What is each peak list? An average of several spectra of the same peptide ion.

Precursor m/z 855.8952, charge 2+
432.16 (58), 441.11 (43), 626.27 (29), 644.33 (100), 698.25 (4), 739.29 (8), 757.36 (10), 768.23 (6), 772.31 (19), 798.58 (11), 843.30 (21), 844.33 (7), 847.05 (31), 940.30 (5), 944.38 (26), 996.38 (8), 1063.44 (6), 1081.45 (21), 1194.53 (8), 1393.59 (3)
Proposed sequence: DQSGELHTAGPWGGNGK
Chance of being right: 0.99
Calculated mass: 1709.7758 Da; Order not shown by the fragments: Q2-E5, P11-W12, N15-K17
Peak labels: {"432.16": "y5", "698.25": "y7-NH3", "739.29": "a7", "772.31": "y8", "798.58": "y16^2+", "843.30": "y9", "844.33": "y9 isotope", "847.05": "precursor-H2O^2+", "944.38": "y10", "996.38": "b10", "1063.44": "y11-H2O", "1081.45": "y11", "1194.53": "y12", "1393.59": "b14"}

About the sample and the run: Material from Zea mays was analysed. Peptides were fragmented with HCD. Expect fragment mass errors of up to 0.5 m/z.